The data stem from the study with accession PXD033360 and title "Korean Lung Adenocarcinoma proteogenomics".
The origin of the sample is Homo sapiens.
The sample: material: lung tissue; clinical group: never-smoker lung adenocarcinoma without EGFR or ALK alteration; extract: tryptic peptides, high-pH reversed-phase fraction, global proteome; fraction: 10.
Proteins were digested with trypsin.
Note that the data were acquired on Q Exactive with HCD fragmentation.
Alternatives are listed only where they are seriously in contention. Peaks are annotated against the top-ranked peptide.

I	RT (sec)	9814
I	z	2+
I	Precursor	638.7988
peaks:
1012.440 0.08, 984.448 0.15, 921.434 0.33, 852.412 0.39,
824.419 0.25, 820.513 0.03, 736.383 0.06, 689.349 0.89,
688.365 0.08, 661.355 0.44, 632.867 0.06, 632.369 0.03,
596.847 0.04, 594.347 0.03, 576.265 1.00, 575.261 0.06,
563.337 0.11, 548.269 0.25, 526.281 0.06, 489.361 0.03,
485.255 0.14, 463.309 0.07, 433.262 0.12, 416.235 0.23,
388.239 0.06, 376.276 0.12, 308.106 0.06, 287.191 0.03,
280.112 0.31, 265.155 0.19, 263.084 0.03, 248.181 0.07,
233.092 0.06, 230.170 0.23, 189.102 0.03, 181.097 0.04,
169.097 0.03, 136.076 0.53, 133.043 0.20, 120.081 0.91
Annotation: 120.081 = immonium F; 133.043 = immonium C(cam); 136.076 = immonium Y; 230.170 = cleaved tag; 265.155 = y2; 280.112 = int. C[Carbamidomethyl]F-28; 287.191 = b1; 308.106 = int. C[Carbamidomethyl]F; 388.239 = a2; 416.235 = b2; 548.269 = a3; 576.265 = b3; 661.355 = a4; 689.349 = b4; 824.419 = a5; 852.412 = b5; 984.448 = a6; 1012.440 = b6
Best candidate: [TMT6plex]-GEC[Carbamidomethyl]LYC[Carbamidomethyl]FV (98%)
Theoretical neutral mass: 1275.5831 Da
Matched intensity: 79%
Bonds covered: 6 of 7
Protein: Acetyl-coenzyme A synthetase, cytoplasmic (ACSS2, Q9NR19)
Taxon: Homo sapiens
Precursor neutral mass: 1275.583 Da
Specificity: one end was not made by the enzyme